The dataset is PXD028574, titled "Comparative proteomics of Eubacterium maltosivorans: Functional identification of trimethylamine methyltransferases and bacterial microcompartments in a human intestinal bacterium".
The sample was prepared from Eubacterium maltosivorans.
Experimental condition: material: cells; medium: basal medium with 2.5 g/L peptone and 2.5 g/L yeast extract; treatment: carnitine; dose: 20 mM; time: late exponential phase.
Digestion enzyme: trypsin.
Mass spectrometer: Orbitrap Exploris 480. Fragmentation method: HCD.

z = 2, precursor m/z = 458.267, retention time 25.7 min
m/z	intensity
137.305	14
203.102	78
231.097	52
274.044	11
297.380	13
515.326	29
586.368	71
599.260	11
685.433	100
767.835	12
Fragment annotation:
515.326: y4
586.368: y5
685.433: y6
231.097: b2
203.102: a2
Peptide call: TEVANILR
How sure: 85%
Mods: none; Molecular formula: C39H70N12O13; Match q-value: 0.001; Protein: Large ribosomal subunit protein uL13 (rplM, A0A4V1GM15); Organism: Eubacterium maltosivorans; Cleavage: one end was not made by the enzyme; Stretches of unproven order: T1-E2, N5-R8